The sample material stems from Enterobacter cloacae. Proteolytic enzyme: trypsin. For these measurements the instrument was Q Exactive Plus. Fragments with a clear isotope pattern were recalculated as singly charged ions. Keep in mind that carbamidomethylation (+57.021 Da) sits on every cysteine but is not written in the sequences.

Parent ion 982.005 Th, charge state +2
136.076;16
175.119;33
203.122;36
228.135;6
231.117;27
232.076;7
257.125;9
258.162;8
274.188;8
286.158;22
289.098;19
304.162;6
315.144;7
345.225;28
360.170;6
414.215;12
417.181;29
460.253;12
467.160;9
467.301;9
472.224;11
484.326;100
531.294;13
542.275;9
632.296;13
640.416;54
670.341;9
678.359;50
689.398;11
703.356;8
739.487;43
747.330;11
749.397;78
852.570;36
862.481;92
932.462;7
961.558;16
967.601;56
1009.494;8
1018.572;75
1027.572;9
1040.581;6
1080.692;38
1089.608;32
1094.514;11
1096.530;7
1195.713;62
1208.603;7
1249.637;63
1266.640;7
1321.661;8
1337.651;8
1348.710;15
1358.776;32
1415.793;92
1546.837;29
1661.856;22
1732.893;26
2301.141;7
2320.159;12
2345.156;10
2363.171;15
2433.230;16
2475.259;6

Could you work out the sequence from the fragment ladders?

The precursor, m/z 982.005 with charge state 2+, has neutral mass 1961.995 Da.

From the C-terminus, the y series, with water plus one proton (19.018) as its origin:
y1 175.119: +156.101 = R
y2 274.188: +99.069 = V
y4 484.326: +210.138 = maybe L/I + P; order not shown
y 640.416: +156.090 = maybe R, or G + V; order not shown
y 739.487: +99.071 = V
y 852.570: +113.083 = L/I
y 967.601: +115.031 = D
y 1080.692: +113.091 = L/I
y 1195.713: +115.021 = D
y 1358.776: +163.063 = Y
y 1415.793: +57.017 = G
y 1546.837: +131.044 = M
y 1661.856: +115.019 = D
y 1732.893: +71.037 = A
Intact peptide (MH+) less the final y ion: 230.11 = maybe E + T, or M + V; order not shown

b series, N-terminal residue first, counted from a proton (1.007):
b2 231.117: +230.110 = maybe E + T, or M + V; order not shown
b 417.181: +186.064 = maybe W, or A + D, or E + G; order not shown

Sequence with mass gaps: [230.110]ADMGYDLDLV[156.090][210.138]VR. Each L may be isoleucine.

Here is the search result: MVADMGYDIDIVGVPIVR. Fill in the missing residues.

230.110 Da is MV, whose residues add up to 230.109.
156.090 Da is GV, whose residues add up to 156.090.
210.138 Da is PI, whose residues add up to 210.137.
Calculated mass 1961.995 Da; observed 1961.995 Da.

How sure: almost certain
Explained peaks: y1 175.12; y2 274.19; y4 484.33; y6 640.42; y7 739.49; y8 852.57; y9 967.60; y10 1080.69; y11 1195.71; y12 1358.78; y13 1415.79; y14 1546.84; y15 1661.86; y16 1732.89; b2 231.12; b4 417.18; y4-NH3 467.30; a2 203.12; internal DMGY 467.16; immonium Y 136.08